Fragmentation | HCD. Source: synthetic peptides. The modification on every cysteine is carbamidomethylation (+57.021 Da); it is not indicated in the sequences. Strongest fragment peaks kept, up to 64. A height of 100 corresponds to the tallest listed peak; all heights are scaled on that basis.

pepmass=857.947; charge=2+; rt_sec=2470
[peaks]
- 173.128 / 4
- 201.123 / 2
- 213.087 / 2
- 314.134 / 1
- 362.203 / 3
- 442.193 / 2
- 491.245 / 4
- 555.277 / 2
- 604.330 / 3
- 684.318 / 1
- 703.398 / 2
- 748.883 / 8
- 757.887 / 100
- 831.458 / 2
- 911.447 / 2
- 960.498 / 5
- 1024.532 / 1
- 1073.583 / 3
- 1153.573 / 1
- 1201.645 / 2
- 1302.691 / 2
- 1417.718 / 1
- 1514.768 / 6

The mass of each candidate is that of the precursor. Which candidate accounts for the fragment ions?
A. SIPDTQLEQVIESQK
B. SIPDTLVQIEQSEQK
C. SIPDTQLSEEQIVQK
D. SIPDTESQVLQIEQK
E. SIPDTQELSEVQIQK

SIPDTQLEQVIESQK, listed as A. b and y ions that find a matching peak: 13 for A, 7 for B, 8 for C, 6 for D and 8 for E.

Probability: 99%
Ion assignments:
- 362.203: y3
- 491.245: y4
- 604.330: y5
- 703.398: y6
- 831.458: y7
- 960.498: y8
- 1073.583: y9
- 1201.645: y10
- 1302.691: y11
- 1417.718: y12
- 1514.768: y13
- 757.887: y13 2+
- 201.123: b2
- 748.883: y13-H2O 2+
- 173.128: a2
- 213.087: internal PD
- 314.134: internal PDT
- 442.193: internal PDTQ
- 555.277: internal PDTQL
- 684.318: internal PDTQLE